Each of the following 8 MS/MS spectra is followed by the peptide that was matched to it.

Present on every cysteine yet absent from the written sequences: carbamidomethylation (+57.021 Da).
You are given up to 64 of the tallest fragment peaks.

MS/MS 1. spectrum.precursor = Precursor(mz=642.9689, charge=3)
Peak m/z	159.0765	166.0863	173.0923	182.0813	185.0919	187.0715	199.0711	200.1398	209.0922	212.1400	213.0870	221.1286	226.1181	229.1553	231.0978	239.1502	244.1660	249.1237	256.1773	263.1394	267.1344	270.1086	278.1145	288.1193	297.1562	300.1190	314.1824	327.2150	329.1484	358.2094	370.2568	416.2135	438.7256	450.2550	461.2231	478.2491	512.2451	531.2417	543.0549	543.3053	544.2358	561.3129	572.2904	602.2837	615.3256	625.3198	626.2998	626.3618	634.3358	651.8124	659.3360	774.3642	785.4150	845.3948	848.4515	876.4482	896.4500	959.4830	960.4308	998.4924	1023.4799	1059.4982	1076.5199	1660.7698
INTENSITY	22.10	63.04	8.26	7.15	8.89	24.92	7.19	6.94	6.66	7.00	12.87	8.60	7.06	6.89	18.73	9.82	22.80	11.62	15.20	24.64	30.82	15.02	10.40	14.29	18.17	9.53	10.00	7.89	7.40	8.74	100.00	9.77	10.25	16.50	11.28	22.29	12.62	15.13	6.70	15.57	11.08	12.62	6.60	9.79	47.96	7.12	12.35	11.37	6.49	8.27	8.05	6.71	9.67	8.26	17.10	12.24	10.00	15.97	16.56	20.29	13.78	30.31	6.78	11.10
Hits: {"DATKDKADDVKDTAGETF": "99%"}
Molecular formula: C80H127N21O34
Mass error: -0.3 ppm
Bond coverage: 11 of 17
Measured neutral mass: 1925.885 Da
Assignments: {"a2": 159.0765, "y1": 166.0863, "b2": 187.0715, "y2-H2O": 249.1237, "y2": 267.1344, "b3-H2O": 270.1086, "b3": 288.1193, "b4": 416.2135, "b5": 531.2417, "b12(2+)": 651.8124, "b6": 659.3360, "b8": 845.3948, "b9": 960.4308, "b10": 1059.4982, "b16": 1660.7698}

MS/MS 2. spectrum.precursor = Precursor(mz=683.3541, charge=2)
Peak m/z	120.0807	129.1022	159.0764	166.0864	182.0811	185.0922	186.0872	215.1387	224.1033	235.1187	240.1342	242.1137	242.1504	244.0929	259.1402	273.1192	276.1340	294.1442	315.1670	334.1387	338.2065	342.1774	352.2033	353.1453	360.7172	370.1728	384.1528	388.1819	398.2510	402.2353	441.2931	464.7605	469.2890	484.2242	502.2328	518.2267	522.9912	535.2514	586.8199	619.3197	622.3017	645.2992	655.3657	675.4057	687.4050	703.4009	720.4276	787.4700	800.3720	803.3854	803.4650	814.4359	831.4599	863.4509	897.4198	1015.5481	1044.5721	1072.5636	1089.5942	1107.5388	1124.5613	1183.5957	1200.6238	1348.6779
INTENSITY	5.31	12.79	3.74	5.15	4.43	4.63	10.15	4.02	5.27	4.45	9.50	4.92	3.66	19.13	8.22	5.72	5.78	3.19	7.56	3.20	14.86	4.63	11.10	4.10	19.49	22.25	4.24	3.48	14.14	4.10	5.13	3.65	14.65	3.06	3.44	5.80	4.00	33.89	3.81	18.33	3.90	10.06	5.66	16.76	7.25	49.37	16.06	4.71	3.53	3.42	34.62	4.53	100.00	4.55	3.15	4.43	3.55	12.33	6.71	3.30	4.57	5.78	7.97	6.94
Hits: {"LQRAPHQPSGQF": "99%"}
Molecular formula: C60H92N20O17
Mass error: -0.9 ppm
Bond coverage: 10 of 11
Measured neutral mass: 1364.694 Da
Assignments: {"immonium F": 120.0807, "y1": 166.0864, "PS internal": 185.0922, "GQ internal": 186.0872, "PSG-H2O internal": 224.1033, "PH internal": 235.1187, "PSG internal": 242.1137, "b2": 242.1504, "SGQ internal": 273.1192, "y2-H2O": 276.1340, "y2": 294.1442, "y3-NH3": 334.1387, "b6(2+)": 352.2033, "QPSG internal": 370.1728, "b3": 398.2510, "a4": 441.2931, "b8(2+)": 464.7605, "b4": 469.2890, "y5-NH3": 518.2267, "y5": 535.2514, "y6-H2O": 645.2992, "a6": 675.4057, "b6": 703.4009, "y7": 800.3720, "a7": 803.4650, "b7-NH3": 814.4359, "b7": 831.4599, "y8": 897.4198, "b9": 1015.5481, "a10": 1044.5721, "b10": 1072.5636, "y10-NH3": 1107.5388, "y10": 1124.5613, "b11-NH3": 1183.5957, "b11": 1200.6238}

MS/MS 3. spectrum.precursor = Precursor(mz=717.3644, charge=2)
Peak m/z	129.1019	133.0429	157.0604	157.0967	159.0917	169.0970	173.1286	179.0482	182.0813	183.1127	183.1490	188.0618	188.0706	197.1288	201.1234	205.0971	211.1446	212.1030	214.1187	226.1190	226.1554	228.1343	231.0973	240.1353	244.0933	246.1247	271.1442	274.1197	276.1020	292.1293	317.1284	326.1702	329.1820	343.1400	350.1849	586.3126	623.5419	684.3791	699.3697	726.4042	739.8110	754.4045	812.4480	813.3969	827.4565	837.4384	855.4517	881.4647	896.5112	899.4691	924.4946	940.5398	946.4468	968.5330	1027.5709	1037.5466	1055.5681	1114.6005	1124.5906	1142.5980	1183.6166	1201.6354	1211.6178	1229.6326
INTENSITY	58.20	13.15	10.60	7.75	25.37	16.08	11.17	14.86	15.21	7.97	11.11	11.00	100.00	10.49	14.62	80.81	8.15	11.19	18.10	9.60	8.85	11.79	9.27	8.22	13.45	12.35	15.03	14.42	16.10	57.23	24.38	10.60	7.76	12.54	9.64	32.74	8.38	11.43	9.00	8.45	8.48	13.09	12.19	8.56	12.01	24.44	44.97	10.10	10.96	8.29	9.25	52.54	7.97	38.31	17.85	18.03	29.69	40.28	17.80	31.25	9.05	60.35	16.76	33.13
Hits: {"GVCIRPATISSSW": "99%"}
Molecular formula: C62H100N18O19S
Mass error: +0.7 ppm
Bond coverage: 9 of 12
Measured neutral mass: 1432.714 Da
Assignments: {"a2": 129.1019, "immonium C(cam)": 133.0429, "b2": 157.0967, "immonium W": 159.0917, "PA internal": 169.0970, "IS-CO internal": 173.1286, "IS-H2O internal": 183.1127, "IS internal": 201.1234, "y1": 205.0971, "y2-H2O": 274.1197, "y2": 292.1293, "b3": 317.1284, "b5": 586.3126, "a7": 726.4042, "b7": 754.4045, "a8": 827.4565, "b8-H2O": 837.4384, "b8": 855.4517, "a9": 940.5398, "b9": 968.5330, "a10": 1027.5709, "b10": 1055.5681, "a11": 1114.6005, "b11-H2O": 1124.5906, "b11": 1142.5980, "a12": 1201.6354, "b12-H2O": 1211.6178, "b12": 1229.6326}

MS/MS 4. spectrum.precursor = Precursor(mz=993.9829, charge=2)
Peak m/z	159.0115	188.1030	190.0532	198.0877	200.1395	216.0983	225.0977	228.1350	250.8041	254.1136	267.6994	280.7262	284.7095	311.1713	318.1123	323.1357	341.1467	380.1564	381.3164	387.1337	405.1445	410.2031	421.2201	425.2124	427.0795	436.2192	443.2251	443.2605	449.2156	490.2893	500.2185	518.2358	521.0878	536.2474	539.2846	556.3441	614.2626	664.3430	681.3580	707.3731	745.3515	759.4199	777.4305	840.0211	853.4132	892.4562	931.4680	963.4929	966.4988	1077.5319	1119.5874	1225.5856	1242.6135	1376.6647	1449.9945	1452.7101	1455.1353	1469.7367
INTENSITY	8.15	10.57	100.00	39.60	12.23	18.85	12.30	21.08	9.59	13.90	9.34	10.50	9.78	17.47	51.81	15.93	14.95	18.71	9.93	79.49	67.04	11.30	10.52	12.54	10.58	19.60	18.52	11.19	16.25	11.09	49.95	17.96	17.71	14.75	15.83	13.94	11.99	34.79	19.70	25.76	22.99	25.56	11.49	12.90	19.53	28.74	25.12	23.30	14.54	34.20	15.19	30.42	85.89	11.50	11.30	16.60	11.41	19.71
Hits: {"[Acetyl]-M[Oxidation]QSINLPVDHSKIDANF": "90%"}
Molecular formula: C86H135N23O29S
Mass error: -0.2 ppm
Bond coverage: 7 of 16
Measured neutral mass: 1985.951 Da
Assignments: {"QS-CO internal": 188.1030, "b1": 190.0532, "QS-H2O internal": 198.0877, "IN-CO internal": 200.1395, "QS internal": 216.0983, "HS internal": 225.0977, "IN internal": 228.1350, "b2-CH4SO": 254.1136, "b2": 318.1123, "b3-CH4SO": 341.1467, "b3-H2O": 387.1337, "b3": 405.1445, "QSIN internal": 443.2251, "PVDH internal": 449.2156, "b4-H2O": 500.2185, "b4": 518.2358, "PVDHS internal": 536.2474, "b5-H2O": 614.2626, "PVDHSK internal": 664.3430, "b6-CH4SO": 681.3580, "y6": 707.3731, "b6": 745.3515, "y8": 931.4680, "y11-NH3": 1225.5856, "y11": 1242.6135, "y13-NH3": 1452.7101, "y13": 1469.7367}

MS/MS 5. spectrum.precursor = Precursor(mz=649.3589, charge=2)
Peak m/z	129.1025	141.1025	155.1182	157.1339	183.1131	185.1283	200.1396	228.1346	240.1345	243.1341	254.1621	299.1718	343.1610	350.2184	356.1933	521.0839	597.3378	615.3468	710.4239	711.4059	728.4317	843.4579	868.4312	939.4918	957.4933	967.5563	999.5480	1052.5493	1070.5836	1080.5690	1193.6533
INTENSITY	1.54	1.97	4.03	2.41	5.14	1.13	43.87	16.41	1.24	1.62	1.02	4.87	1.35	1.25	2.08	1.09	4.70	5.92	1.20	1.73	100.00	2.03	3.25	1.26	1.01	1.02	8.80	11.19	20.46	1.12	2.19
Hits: {"NIAGVDPRITEL": "90%"}
Molecular formula: C56H96N16O19
Mass error: -0.4 ppm
Bond coverage: 5 of 11
Measured neutral mass: 1296.703 Da
Assignments: {"IA-CO internal": 157.1339, "IA internal": 185.1283, "a2": 200.1396, "b2": 228.1346, "y2-H2O": 243.1341, "PR internal": 254.1621, "b3": 299.1718, "AGVD internal": 343.1610, "b4": 356.1933, "PRITE internal": 597.3378, "y6-H2O": 710.4239, "y6-NH3": 711.4059, "y6": 728.4317, "y7": 843.4579, "y9": 999.5480, "y10": 1070.5836}

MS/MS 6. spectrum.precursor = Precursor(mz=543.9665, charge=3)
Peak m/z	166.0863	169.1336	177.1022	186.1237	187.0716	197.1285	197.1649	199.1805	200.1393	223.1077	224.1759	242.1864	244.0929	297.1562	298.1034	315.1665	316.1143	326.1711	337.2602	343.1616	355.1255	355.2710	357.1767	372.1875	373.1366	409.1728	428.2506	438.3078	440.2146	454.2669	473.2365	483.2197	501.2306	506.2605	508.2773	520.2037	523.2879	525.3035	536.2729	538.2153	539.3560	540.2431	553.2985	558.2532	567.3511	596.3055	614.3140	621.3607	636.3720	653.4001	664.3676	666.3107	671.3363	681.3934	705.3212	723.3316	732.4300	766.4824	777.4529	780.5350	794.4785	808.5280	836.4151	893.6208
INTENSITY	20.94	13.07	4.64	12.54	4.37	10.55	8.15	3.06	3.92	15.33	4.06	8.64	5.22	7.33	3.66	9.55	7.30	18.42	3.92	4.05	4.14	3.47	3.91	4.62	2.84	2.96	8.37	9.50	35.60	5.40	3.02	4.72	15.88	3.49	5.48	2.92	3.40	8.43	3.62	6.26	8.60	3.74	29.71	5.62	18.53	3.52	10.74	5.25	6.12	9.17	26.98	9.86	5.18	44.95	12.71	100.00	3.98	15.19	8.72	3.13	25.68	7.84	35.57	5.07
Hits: {"KIPVENLLGKEGEGF": "99%"}
Molecular formula: C74H120N18O23
Mass error: +0.2 ppm
Bond coverage: 11 of 14
Measured neutral mass: 1628.878 Da
Assignments: {"y1": 166.0863, "PV-CO internal": 169.1336, "GK internal": 186.1237, "EG internal": 187.0716, "PV internal": 197.1285, "y2": 223.1077, "b2-H2O": 224.1759, "b2": 242.1864, "EN internal": 244.0929, "GKE-H2O internal": 297.1562, "EGE-H2O internal": 298.1034, "GKE internal": 315.1665, "EGE internal": 316.1143, "PVE internal": 326.1711, "VEN internal": 343.1616, "ENL internal": 357.1767, "GKEG internal": 372.1875, "EGEG internal": 373.1366, "y4": 409.1728, "LGKE internal": 428.2506, "b4": 438.3078, "PVEN internal": 440.2146, "y5-H2O": 520.2037, "y5": 538.2153, "a5": 539.3560, "PVENL internal": 553.2985, "b5": 567.3511, "a6": 653.4001, "b6-NH3": 664.3676, "y6": 666.3107, "b6": 681.3934, "y7-H2O": 705.3212, "y7": 723.3316, "a7": 766.4824, "b7-NH3": 777.4529, "b7": 794.4785, "y8": 836.4151}

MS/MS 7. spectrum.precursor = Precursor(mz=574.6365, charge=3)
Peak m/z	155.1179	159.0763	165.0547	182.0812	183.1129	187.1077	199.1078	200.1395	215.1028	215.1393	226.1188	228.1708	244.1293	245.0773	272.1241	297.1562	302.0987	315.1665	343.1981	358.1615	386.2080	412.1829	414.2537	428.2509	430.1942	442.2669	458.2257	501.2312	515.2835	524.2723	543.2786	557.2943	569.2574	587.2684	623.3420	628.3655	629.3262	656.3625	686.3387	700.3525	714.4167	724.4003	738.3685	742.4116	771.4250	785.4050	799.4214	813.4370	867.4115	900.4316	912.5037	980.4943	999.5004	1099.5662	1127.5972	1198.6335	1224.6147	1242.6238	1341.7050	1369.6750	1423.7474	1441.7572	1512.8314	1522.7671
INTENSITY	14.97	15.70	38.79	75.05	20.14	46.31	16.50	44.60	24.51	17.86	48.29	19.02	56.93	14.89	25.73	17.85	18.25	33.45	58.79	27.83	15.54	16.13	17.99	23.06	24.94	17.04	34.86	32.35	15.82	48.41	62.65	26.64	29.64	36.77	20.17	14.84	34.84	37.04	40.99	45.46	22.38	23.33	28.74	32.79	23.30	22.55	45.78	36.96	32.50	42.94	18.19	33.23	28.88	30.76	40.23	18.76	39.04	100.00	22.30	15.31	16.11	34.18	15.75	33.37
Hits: {"AKDADKLLEDVKDVY": "99%"}
Molecular formula: C76H124N18O27
Mass error: -0.4 ppm
Bond coverage: 12 of 14
Measured neutral mass: 1720.888 Da
Assignments: {"y1": 182.0812, "b2-NH3": 183.1129, "b2": 200.1395, "b3-H2O": 297.1562, "DAD internal": 302.0987, "b3": 315.1665, "DVK internal": 343.1981, "LED internal": 358.1615, "b4": 386.2080, "b8(2+)": 428.2509, "KDAD internal": 430.1942, "VKDV internal": 442.2669, "DVKD internal": 458.2257, "b5": 501.2312, "y4": 524.2723, "y5": 623.3420, "b6": 629.3262, "a7": 714.4167, "b7-H2O": 724.4003, "y6": 738.3685, "b7": 742.4116, "y7": 867.4115, "y8": 980.4943, "b10": 1099.5662, "b11": 1198.6335, "b13-H2O": 1423.7474, "b13": 1441.7572, "y13": 1522.7671}

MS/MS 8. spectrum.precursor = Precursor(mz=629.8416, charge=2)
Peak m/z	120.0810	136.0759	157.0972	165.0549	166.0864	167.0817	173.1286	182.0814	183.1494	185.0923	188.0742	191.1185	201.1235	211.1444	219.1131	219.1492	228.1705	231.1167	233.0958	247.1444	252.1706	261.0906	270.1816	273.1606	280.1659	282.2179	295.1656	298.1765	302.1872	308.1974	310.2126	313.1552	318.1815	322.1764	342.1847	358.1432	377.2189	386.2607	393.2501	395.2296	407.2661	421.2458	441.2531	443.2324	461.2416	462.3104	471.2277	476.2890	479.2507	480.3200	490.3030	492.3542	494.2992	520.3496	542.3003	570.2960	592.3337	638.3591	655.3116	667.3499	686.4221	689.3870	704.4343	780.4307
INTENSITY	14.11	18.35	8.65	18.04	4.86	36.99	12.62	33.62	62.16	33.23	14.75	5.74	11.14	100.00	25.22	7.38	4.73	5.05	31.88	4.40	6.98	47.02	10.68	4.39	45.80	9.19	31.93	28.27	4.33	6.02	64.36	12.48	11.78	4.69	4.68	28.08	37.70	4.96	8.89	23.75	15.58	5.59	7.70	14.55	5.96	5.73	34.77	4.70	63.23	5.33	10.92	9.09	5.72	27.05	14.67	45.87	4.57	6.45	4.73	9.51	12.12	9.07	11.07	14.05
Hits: {"MEPIVPLPSIY": "99%"}
Molecular formula: C60H95N11O16S
Mass error: +0.6 ppm
Bond coverage: 8 of 10
Measured neutral mass: 1257.669 Da
Assignments: {"immonium Y": 136.0759, "y1": 182.0814, "a2": 233.0958, "b2": 261.0906, "LPS-H2O internal": 280.1659, "y2": 295.1656, "LPS internal": 298.1765, "PLP internal": 308.1974, "PIV internal": 310.2126, "b3": 358.1432, "PLPS internal": 395.2296, "PIVP internal": 407.2661, "a4": 443.2324, "y4-H2O": 461.2416, "b4": 471.2277, "y4": 479.2507, "PIVPL internal": 520.3496, "a5": 542.3003, "b5": 570.2960, "y5": 592.3337, "b6": 667.3499, "y6": 689.3870, "b7": 780.4307}

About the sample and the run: The analysed material came from Caenorhabditis elegans. Proteins were cut into peptides with chymotrypsin.